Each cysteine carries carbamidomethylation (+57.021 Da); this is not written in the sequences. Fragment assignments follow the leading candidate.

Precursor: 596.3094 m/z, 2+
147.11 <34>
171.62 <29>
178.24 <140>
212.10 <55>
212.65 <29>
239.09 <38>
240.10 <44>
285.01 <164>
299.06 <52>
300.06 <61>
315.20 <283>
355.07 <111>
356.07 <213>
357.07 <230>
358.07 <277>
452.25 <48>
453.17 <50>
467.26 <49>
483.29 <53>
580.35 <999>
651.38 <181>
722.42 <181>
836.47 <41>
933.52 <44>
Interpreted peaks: 147.11 [y1], 212.10 [int. PN], 315.20 [y3], 453.17 [b6-NH3], 467.26 [y10 2+], 483.29 [y5], 580.35 [y6], 651.38 [y7], 722.42 [y8], 836.47 [y9], 933.52 [y10]
Top candidate: GSGGPNAAPPAPAK
Certainty: 99%
Mods: none | Chemical formula: C51H82N16O17 | Precursor mass error: -0.1 ppm | Intensity explained: 58% | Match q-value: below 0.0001

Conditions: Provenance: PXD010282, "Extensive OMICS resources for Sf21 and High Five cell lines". The study covers Spodoptera frugiperda and Trichoplusia ni. Recorded for this sample: strain: High Five; material: cells; extract: tryptic peptides, high pH reversed-phase prefractionated; method: MaxQuant Andromeda peak list, HCD FTMS. The proteins underwent trypsin digestion. Fragments with a clear isotope pattern were recalculated as singly charged ions.